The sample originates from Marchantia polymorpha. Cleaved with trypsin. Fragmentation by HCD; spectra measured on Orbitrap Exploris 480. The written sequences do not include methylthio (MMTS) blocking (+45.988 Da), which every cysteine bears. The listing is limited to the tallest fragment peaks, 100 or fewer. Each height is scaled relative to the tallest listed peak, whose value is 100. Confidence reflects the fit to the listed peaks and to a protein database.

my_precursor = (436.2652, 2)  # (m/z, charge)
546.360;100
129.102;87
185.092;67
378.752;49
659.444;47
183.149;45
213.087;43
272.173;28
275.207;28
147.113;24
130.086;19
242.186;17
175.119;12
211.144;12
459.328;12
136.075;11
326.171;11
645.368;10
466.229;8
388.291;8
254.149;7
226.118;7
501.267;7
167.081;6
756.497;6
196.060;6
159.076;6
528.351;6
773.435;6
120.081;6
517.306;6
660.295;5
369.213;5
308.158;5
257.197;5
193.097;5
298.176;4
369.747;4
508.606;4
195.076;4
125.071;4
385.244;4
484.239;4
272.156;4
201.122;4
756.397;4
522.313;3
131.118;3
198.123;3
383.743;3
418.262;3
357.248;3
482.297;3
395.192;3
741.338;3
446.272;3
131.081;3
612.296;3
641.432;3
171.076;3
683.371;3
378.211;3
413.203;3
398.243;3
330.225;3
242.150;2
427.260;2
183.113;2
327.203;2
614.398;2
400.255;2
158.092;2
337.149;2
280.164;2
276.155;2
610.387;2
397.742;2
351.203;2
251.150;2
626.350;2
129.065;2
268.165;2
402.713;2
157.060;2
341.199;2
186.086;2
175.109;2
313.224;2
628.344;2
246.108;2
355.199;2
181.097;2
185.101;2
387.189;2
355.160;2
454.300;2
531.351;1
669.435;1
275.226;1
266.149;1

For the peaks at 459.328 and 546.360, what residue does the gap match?
The gap amounts to 87.032; the matching residue is serine (S) at residue mass 87.032.

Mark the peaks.
129.10 -> y1-H2O+ | 130.09 -> y1-NH3+ | 131.08 -> internal SA-CO | 147.11 -> y1+ | 159.08 -> internal SA | 183.11 -> internal IS-H2O | 183.15 -> internal PI-CO | 185.09 -> a2+ | 195.08 -> b2-H2O+ | 201.12 -> internal IS | 211.14 -> internal PI | 213.09 -> b2+ | 242.19 -> internal LK | 257.20 -> y2-H2O+ | 275.21 -> y2+ | 298.18 -> a3+ | 308.16 -> b3-H2O+ | 313.22 -> internal ALK | 326.17 -> b3+ | 330.23 -> y6++ | 369.21 -> internal PISA | 369.75 -> y7-H2O++ | 378.75 -> y7++ | 385.24 -> internal ISAL | 388.29 -> y3+ | 395.19 -> b4-H2O+ | 400.26 -> internal SALK | 413.20 -> b4+ | 427.26 -> p-H2O++ | 459.33 -> y4+ | 466.23 -> b5-H2O+ | 482.30 -> internal PISAL | 484.24 -> b5+ | 528.35 -> y5-H2O+ | 546.36 -> y5+ | 610.39 -> internal PISALK | 641.43 -> y6-H2O+ | 659.44 -> y6+ | 756.50 -> y7+

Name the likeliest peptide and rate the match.
DPISALKK (very strong, 99%)